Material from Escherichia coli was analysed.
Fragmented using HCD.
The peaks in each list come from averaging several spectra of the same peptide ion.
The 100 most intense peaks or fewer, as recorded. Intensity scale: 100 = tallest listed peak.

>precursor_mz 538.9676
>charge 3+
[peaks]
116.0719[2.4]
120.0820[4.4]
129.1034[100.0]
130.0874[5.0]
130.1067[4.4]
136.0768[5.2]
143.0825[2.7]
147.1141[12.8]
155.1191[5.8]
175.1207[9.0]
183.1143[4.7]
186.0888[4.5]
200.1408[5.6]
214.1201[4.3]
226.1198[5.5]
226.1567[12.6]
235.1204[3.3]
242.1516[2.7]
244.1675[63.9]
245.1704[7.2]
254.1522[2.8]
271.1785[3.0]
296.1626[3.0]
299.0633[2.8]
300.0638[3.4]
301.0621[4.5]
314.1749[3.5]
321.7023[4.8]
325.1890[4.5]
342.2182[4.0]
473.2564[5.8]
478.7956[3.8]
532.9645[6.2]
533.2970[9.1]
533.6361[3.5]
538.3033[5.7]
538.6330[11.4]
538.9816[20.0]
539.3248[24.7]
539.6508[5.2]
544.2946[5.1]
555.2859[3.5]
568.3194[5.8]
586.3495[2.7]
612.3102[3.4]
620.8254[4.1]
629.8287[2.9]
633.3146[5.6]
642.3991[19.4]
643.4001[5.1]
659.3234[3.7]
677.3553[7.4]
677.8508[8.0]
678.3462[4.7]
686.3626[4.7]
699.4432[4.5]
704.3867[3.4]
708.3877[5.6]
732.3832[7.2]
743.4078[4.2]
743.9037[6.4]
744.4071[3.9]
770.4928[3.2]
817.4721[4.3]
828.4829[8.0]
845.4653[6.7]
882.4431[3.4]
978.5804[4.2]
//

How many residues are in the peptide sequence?
15 residues in total.

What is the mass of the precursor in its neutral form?
Result 1613.881 Da; calc: (m/z − 1.00728) × 3.

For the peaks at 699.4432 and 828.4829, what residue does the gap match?
The observed gap, 129.0397, agrees with the residue mass of glutamate (E), 129.0426.

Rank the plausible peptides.
1) KAAAMAN[+0.9840]KELQTIPK [firm]

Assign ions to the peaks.
- y1, 147.1141
- y2, 244.1675
- y6, 699.4432
- y7, 828.4829
- y8²⁺, 478.7956
- y13²⁺, 708.3877
- y14²⁺, 743.9037
- b2, 200.1408
- b3, 271.1785
- b4, 342.2182
- b5, 473.2564
- b6, 544.2946
- b7, 659.3234
- b12²⁺, 629.8287
- y1-H2O, 129.1034
- y1-NH3, 130.0874
- y2-H2O, 226.1567
- b2-NH3, 183.1143
- b3-NH3, 254.1522
- b4-NH3, 325.1890
- b12-H2O²⁺, 620.8254
- b13-NH3²⁺, 677.8508
- precursor-H2O³⁺, 532.9645
- precursor-NH3³⁺, 533.2970
- internal-AA, 143.0825
- internal-AAA, 214.1201
- internal-LQ, 242.1516
- y1-H2O M+1, 130.1067
- y2 M+1, 245.1704
- precursor-NH3³⁺ M+1, 533.6361
- b13-NH3²⁺ M+1, 678.3462
- y14²⁺ M+1, 744.4071

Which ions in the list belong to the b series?
b2, b3, b4, b5, b6, b7 and b12.

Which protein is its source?
Aspartate ammonia-lyase (aspA, P0AC38), residues 56 to 70.